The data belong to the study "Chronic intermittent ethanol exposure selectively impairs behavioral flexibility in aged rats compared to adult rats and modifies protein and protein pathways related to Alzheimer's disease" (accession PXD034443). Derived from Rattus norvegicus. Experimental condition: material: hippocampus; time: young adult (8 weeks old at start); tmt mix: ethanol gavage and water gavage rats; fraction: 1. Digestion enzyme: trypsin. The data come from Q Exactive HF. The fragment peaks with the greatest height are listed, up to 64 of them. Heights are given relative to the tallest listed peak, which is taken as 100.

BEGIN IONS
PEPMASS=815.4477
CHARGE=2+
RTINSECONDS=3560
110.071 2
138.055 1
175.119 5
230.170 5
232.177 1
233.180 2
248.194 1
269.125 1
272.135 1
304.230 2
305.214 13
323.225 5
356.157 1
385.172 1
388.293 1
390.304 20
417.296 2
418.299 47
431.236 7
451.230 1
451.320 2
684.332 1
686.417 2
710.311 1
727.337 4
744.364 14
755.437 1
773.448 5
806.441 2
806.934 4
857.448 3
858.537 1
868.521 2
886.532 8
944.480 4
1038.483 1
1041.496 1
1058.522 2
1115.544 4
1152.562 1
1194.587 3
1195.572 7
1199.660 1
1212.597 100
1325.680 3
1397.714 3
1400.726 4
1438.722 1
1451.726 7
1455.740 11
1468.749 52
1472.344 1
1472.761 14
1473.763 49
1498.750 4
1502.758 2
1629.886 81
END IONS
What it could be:
  [+304.2071]-LPGNSLPSEAANR (confidence 99%)
Chemical formula: C63[13C]7H117N19[15N]2O23
Matched intensity: 66%
Neutral mass: 1628.881 Da
Residues whose order the peaks leave open: P7-E9, A10-N12
Assigned peaks:
  175.119 y1
  431.236 y4
  744.364 y7
  857.448 y8
  944.480 y9
  1058.522 y10
  1115.544 y11
  1212.597 y12
  418.299 b1
  686.417 b4
  773.448 b5
  886.532 b6
  1199.660 b9
  272.135 y2-NH3
  727.337 y7-NH3
  1041.496 y10-NH3
  1194.587 y12-H2O
  1195.572 y12-NH3
  755.437 b5-H2O
  868.521 b6-H2O
  390.304 a1
  858.537 a6
  806.441 parent-H2O++
  806.934 parent-NH3++
  1629.886 parent
  269.125 internal PGN
  356.157 internal PGNS
  385.172 internal PSEA
  305.214 tag ion